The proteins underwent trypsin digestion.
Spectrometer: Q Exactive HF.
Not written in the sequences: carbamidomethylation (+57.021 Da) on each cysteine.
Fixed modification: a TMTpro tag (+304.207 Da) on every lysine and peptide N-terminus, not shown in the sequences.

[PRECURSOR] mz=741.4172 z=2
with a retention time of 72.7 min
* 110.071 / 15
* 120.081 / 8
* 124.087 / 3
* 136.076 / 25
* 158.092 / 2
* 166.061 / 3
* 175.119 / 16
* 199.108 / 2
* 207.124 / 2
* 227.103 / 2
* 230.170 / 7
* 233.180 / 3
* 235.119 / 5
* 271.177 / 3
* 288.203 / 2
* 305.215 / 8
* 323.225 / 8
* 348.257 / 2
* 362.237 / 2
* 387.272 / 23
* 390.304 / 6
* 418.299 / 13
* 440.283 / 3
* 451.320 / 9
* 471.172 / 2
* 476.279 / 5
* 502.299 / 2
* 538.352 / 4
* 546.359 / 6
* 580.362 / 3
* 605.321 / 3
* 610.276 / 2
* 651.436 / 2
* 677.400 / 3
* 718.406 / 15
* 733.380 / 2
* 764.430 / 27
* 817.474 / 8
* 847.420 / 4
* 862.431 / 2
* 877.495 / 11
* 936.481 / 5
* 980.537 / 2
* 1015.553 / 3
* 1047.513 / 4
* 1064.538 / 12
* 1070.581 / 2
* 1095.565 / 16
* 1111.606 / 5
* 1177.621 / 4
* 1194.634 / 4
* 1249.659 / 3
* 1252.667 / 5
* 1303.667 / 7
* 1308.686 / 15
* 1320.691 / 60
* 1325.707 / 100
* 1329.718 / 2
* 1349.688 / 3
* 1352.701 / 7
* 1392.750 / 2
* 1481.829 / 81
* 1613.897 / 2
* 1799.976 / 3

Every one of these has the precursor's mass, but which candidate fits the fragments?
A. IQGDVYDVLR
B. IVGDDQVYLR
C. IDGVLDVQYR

A

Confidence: 0.99
Matched peaks: 175.12 [y1] | 288.20 [y2] | 387.27 [y3] | 502.30 [y4] | 764.43 [y6] | 936.48 [y8] | 1064.54 [y9] | 418.30 [b1] | 546.36 [b2] | 718.41 [b4] | 817.47 [b5] | 980.54 [b6] | 1095.57 [b7] | 1194.63 [b8] | 158.09 [y1-NH3] | 271.18 [y2-NH3] | 862.43 [y7-NH3] | 1047.51 [y9-NH3] | 390.30 [a1] | 1481.83 [precursor] | 136.08 [Y immonium] | 305.22 [cleaved tag]